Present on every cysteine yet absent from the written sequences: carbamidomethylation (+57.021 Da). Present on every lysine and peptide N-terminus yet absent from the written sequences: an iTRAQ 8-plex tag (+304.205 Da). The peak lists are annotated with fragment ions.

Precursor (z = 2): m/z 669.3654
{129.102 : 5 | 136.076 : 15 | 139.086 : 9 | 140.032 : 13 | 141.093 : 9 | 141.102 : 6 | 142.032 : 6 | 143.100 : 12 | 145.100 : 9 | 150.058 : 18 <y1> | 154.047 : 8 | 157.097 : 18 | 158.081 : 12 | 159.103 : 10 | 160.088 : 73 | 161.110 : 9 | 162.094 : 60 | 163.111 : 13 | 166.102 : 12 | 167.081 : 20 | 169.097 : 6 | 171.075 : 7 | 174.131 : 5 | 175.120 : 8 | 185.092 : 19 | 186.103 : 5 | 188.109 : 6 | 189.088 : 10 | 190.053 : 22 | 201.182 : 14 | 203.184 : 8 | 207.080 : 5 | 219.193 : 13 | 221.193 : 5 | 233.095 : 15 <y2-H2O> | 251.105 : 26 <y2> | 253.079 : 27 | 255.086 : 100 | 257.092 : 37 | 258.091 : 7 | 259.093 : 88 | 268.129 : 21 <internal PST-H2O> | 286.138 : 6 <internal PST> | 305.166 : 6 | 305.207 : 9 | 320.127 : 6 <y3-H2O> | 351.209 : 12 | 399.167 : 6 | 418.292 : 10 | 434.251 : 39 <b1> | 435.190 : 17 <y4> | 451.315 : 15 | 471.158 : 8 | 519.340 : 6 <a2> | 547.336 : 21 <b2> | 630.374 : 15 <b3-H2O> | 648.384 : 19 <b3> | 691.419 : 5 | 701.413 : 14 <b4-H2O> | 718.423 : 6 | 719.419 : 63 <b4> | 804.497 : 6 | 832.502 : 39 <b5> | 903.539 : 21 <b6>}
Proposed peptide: EITALAPSTM (prob. 0.99)
Modifications: only the fixed ones; Chemical formula: C51[13C]7H100N13[15N]O19S; Calculated monoisotopic mass: 1336.7215 Da; Explained intensity: 30%; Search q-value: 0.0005; Observed mass: 1336.716 Da; Cleavage: one end was not made by the enzyme

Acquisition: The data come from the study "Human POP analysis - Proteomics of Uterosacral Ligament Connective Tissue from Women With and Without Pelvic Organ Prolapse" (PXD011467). Sample from Homo sapiens. Experimental condition: material: uterosacral ligament connective tissue. The protein sample was treated with trypsin for digestion. The experiment used Q Exactive as its mass spectrometer.